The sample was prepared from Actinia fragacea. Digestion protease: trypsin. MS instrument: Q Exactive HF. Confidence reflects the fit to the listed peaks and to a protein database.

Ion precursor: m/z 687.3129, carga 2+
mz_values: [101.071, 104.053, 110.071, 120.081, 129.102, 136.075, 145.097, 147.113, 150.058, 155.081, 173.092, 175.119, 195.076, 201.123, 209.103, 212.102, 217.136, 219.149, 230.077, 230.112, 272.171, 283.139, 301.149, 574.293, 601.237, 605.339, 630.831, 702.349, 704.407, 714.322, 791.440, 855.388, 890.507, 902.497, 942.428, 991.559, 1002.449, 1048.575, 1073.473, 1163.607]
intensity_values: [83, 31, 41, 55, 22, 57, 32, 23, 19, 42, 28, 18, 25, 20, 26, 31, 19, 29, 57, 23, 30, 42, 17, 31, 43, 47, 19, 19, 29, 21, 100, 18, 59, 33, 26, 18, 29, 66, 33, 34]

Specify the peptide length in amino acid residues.
Residue count: 12.

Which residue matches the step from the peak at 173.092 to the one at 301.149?
With a residue mass of 128.059, glutamine (Q) matches the gap of 128.057.

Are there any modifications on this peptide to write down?
The answer is no.

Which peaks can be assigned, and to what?
y1 +M = 150.06, y5 = 601.24, y6 +I = 714.32, y8 +DI = 942.43, y9 +M = 1073.47, b2 +AT = 173.09, b3 +Q = 301.15, b2-H2O = 155.08, b3-H2O = 283.14, a2 = 145.10, imm. Q = 101.07, imm. M = 104.05, imm. H = 110.07

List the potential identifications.
ATQMDIIHAENM (confidence 99%)

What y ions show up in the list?
y1, y5, y6, y8 and y9.

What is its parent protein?
Radixin-like (LOC116303169, A0A6P8INA7, Actinia tenebrosa), residues 522 to 533 (other genes whose proteins hold it: 1).

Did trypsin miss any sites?
Zero missed sites.